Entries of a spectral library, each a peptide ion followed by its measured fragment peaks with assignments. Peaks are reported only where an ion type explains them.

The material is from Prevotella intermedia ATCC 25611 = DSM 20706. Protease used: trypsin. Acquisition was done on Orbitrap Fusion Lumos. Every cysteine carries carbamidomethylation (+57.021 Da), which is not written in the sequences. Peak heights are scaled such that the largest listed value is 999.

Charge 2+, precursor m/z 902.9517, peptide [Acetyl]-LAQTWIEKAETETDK
128.107 [423] a1
129.102 [199] y1-H2O
130.086 [89] y1-NH3
147.113 [271] y1
159.091 [100] imm W
199.144 [362] a2
209.128 [896] b2-H2O
212.103 [117] QT-H2O internal
227.139 [408] b2
230.114 [147] QT internal
260.139 [94] TW-CO internal
262.140 [322] y2
288.135 [185] TW internal
301.150 [86] AQT internal
337.187 [92] b3-H2O
355.198 [591] b3
363.188 [358] y3
438.235 [512] b4-H2O
456.246 [482] b4
492.230 [136] y4
593.278 [438] y5
624.315 [370] b5-H2O
642.324 [178] b5
675.333 [150] y11²⁺
722.321 [245] y6
725.862 [154] y12²⁺
726.359 [165] y12²⁺ iso1
775.347 [157] y7-H2O
780.883 [143] y13-H2O²⁺
781.377 [266] y13-NH3²⁺
789.883 [75] y13²⁺
793.359 [838] y7
825.408 [88] y14²⁺
884.449 [95] b7
893.947 [493] prec-H2O²⁺
921.453 [606] y8
1032.485 [226] y9-H2O
1050.496 [965] y9
1065.580 [110] b9-H2O
1083.579 [78] b9
1145.564 [146] y10-H2O
1163.578 [999] y10
1331.657 [79] y11-H2O
1349.657 [617] y11
1450.708 [632] y12
1561.732 [173] y13-NH3
1578.757 [164] y13
Confidence: strong

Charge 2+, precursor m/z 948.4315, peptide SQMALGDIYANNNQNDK
147.112 [92] y1
216.098 [999] b2
330.113 [131] b3-NH3
347.138 [541] b3
376.184 [194] y3
401.149 [128] b4-NH3
418.176 [516] b4
531.260 [181] b5
618.285 [195] y5
732.325 [182] y6
846.370 [296] y7
917.408 [516] y8
1063.445 [177] y9-NH3
1080.470 [548] y9
1193.550 [253] y10
1348.571 [166] y12-NH3
1365.602 [711] y12
1478.684 [257] y13
1549.735 [150] y14
Confidence: very strong

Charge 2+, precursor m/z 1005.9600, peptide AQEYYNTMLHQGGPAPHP
110.071 [156] imm H
136.076 [199] imm Y
183.076 [349] b2-NH3
200.103 [920] b2
235.119 [783] y2-H2O
253.130 [136] y2
258.108 [92] QE internal
312.119 [150] b3-NH3
329.146 [999] b3
350.183 [407] y3
421.172 [119] QEY internal
492.208 [302] b4
518.269 [141] y5
575.294 [233] y6
632.316 [452] y7
655.270 [113] b5
743.349 [258] y8-NH3
760.370 [300] y8
841.889 [92] y15²⁺
897.433 [789] y9
948.433 [96] b17²⁺
948.929 [186] b17²⁺ iso1
1010.517 [365] y10
1141.557 [318] y11
1242.598 [462] y12
1251.546 [131] b10
1339.621 [126] y13-NH3
1356.647 [454] y13
1379.605 [127] b11
1493.652 [112] b13
1519.711 [311] y14
1633.741 [88] a15
1661.742 [188] b15
1811.817 [95] y16
1812.824 [123] y16 iso1
Confidence: very strong

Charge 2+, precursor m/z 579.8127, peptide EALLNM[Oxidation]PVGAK
84.080 [86] imm K-NH3
86.096 [593] imm L/I
102.055 [67] a1
129.102 [254] y1-H2O
130.086 [109] y1-NH3
147.113 [287] y1
173.092 [305] a2
183.076 [169] b2-H2O
197.129 [60] PV internal
199.180 [193] LL-CO internal
201.087 [706] b2
218.150 [77] y2
227.176 [88] LL internal
228.134 [65] LN internal
262.086 [100] NM[Oxidation] internal
275.172 [259] y3
296.160 [152] b3-H2O
314.172 [244] b3
366.689 [49] y7²⁺
423.231 [119] y8²⁺
471.293 [612] y5
479.773 [64] y9²⁺
554.330 [143] y6-CH4SO
618.330 [319] y6
668.373 [466] y7-CH4SO
670.323 [110] b6-H2O
732.372 [999] y7
781.458 [300] y8-CH4SO
845.456 [415] y8
894.540 [172] y9-CH4SO
958.540 [91] y9
Confidence: very strong